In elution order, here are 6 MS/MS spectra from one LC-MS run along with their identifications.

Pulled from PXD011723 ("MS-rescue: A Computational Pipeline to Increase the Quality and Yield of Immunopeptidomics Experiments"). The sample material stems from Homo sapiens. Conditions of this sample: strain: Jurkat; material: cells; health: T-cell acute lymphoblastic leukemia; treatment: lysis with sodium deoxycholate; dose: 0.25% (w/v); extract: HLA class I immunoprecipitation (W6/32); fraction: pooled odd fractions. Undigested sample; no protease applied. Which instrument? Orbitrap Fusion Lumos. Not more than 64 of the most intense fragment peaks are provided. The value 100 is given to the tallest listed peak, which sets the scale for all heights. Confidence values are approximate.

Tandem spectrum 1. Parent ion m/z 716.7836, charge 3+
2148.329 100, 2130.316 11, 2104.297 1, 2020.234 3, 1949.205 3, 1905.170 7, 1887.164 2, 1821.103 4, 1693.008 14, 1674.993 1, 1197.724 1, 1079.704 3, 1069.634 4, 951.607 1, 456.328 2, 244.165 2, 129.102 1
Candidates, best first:
- KAKKPAGAAKKPKKATGAATPK, good, 90%
Calculated mass: 2147.3266 Da
Precursor error: +1.1 ppm
Peak assignments: [(129.102, "y1-H2O"), (244.165, "y2"), (456.328, "b4"), (951.607, "b10"), (1069.634, "y11"), (1079.704, "b11"), (1197.724, "y12"), (1674.993, "y18-H2O"), (1693.008, "y18"), (1821.103, "y19"), (1887.164, "b20-H2O"), (1905.170, "b20"), (1949.205, "y20"), (2020.234, "y21"), (2148.329, "precursor")]

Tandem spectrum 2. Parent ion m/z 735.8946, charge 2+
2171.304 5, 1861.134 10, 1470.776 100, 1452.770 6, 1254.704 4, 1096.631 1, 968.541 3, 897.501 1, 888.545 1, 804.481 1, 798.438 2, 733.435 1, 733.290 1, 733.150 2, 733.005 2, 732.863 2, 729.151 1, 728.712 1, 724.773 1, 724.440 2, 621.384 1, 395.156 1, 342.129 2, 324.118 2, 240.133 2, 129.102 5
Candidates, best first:
- SEGTKAVTKYTSAK, good, 90%
Calculated mass: 1469.7726 Da
Precursor error: +1.4 ppm
Peak assignments: [(129.102, "y1-H2O"), (798.438, "y7"), (897.501, "y8"), (968.541, "y9"), (1096.631, "y10"), (1254.704, "y12"), (1470.776, "precursor")]

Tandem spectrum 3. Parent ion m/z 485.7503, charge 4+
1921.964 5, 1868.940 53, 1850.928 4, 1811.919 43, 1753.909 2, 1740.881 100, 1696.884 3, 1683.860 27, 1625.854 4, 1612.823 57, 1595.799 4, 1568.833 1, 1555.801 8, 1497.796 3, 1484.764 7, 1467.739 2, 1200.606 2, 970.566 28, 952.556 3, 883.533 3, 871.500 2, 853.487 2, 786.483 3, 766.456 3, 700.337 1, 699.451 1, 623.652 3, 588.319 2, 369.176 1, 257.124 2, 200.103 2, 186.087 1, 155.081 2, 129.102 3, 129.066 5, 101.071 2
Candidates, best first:
- AGAGAGAGARGGAAAGVEARARD, good, 90%
Calculated mass: 1938.9732 Da
Precursor error: -0.6 ppm
Peak assignments: [(101.071, "a2"), (129.066, "b2"), (186.087, "int(GAG)"), (200.103, "b3"), (257.124, "b4"), (588.319, "y5"), (623.652, "y22^3"), (700.337, "y6-NH3"), (1200.606, "y13"), (1467.739, "y16-NH3"), (1484.764, "y16"), (1555.801, "y17"), (1595.799, "y18-NH3"), (1612.823, "y18"), (1683.860, "y19"), (1740.881, "y20"), (1811.919, "y21"), (1850.928, "y22-H2O"), (1868.940, "y22")]

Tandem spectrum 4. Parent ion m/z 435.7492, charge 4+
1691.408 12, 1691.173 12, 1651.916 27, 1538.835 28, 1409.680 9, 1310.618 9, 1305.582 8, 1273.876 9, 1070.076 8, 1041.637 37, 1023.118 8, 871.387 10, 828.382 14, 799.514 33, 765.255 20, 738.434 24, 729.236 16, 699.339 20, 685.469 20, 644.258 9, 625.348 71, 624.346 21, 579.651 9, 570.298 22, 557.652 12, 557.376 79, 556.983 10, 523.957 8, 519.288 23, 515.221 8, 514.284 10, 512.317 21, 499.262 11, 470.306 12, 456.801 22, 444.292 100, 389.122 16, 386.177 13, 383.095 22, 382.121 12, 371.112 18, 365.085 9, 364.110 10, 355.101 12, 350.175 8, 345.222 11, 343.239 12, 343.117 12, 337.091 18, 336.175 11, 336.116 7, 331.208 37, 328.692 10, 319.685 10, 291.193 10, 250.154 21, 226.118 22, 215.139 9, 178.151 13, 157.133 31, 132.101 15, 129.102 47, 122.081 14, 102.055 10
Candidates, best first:
- AIRNDEELNKLLGRV, firm, 99%
Calculated mass: 1738.9690 Da
Precursor error: -0.7 ppm
Peak assignments: [(102.055, "Imm-E"), (157.133, "a2"), (331.208, "y3"), (343.239, "y6^2"), (350.175, "b6^2"), (386.177, "int(RND)"), (444.292, "y4"), (456.801, "y8^2"), (499.262, "int(IRND)"), (512.317, "y9-H2O^2"), (515.221, "int(RNDE)"), (519.288, "y13^3"), (556.983, "y14^3"), (557.376, "y5"), (570.298, "b5"), (685.469, "y6"), (699.339, "b6"), (799.514, "y7"), (828.382, "b7"), (1041.637, "y9"), (1538.835, "y13-NH3"), (1651.916, "y14-NH3")]

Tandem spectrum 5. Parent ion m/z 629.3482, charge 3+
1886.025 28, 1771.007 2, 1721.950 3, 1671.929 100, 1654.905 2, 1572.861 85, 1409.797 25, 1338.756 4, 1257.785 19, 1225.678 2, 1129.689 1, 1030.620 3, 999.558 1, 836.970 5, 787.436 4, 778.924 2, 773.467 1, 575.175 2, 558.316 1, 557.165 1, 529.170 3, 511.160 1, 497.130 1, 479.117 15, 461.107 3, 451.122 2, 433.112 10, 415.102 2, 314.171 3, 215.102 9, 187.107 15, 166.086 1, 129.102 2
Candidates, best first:
- DVVYALKRQGRTLYGF, good, 90%
Calculated mass: 1885.0210 Da
Precursor error: +0.9 ppm
Peak assignments: [(166.086, "y1"), (187.107, "a2"), (215.102, "b2"), (314.171, "b3"), (1225.678, "y10"), (1338.756, "y11"), (1409.797, "y12"), (1572.861, "y13"), (1654.905, "y14-NH3"), (1671.929, "y14"), (1771.007, "y15"), (1886.025, "precursor")]

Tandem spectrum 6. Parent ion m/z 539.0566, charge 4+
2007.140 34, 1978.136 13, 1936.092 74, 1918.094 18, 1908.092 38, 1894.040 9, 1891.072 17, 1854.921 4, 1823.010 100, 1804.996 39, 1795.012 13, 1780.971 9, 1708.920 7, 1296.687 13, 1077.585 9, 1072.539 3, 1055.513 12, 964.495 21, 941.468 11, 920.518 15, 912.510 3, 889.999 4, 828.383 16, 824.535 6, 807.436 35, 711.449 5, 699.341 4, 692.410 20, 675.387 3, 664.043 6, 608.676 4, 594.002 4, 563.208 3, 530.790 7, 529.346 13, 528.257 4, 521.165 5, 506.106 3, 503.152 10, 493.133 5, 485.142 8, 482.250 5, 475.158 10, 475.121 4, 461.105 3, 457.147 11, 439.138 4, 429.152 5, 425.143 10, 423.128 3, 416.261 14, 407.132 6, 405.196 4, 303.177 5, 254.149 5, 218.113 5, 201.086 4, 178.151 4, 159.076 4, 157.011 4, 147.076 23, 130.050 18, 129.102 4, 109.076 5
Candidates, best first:
- AIRNDEELNKLLGRVTIAQ, good, 90%
Calculated mass: 2152.1964 Da
Precursor error: +0.4 ppm
Peak assignments: [(130.050, "y1-NH3"), (147.076, "y1"), (201.086, "y2-NH3"), (218.113, "y2"), (528.257, "b9^2"), (699.341, "b6"), (828.383, "b7"), (941.468, "b8"), (1055.513, "b9"), (1296.687, "b11"), (1795.012, "a16"), (1804.996, "b16-H2O"), (1823.010, "b16"), (1908.092, "a17"), (1918.094, "b17-H2O"), (1936.092, "b17"), (2007.140, "b18")]